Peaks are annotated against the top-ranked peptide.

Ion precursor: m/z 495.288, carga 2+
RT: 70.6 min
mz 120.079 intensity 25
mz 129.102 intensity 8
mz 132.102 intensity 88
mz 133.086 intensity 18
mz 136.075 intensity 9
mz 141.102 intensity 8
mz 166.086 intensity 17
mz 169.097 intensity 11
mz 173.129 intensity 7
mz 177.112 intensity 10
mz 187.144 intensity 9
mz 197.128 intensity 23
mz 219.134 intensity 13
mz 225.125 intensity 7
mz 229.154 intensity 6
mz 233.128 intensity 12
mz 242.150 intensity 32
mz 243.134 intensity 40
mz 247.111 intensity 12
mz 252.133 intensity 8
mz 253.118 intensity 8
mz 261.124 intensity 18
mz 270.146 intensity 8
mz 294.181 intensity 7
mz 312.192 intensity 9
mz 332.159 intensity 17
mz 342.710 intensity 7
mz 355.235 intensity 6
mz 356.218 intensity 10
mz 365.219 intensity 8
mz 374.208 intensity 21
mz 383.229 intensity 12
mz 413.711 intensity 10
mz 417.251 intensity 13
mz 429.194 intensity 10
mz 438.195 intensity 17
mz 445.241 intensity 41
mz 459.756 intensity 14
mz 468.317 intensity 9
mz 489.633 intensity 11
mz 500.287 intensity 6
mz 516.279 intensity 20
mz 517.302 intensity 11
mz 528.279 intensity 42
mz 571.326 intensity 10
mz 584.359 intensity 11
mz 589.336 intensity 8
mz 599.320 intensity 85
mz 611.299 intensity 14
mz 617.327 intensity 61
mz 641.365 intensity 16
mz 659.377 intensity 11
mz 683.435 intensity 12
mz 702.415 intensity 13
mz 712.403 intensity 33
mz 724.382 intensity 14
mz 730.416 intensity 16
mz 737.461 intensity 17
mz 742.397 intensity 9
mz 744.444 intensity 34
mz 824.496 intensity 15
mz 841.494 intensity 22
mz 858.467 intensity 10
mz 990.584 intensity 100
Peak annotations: y1 +L at 132.102; b2 +AP at 169.097; b3 +Y at 332.159; b4 +L at 445.241; b5 +A at 516.279; b6 +T at 617.327; b7 +L at 730.416; b8 +Q at 858.467; y2-18 at 242.150; y2-17 at 243.134; y3-18 at 355.235; y3-17 at 356.218; b6-18 at 599.320; b7-18 at 712.403; a2 at 141.102; a4 at 417.251; a6 at 589.336; a7 at 702.415; int PYL at 374.208; int PYLATL at 659.377; Imm-Y at 136.075
Potential peptides:
1. APYLATLQL (99%)
Bonds covered: 7 of 8 | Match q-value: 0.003 | Protein match: Mediator of RNA polymerase II transcription subunit 13-like (MED13L, Q71F56) | Position in protein: 1511-1519 | Protein's organism: Homo sapiens | Measured neutral mass: 988.561 Da

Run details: Source species: Homo sapiens. Note that the peptides were measured with no protease digestion. MS instrument: Q Exactive.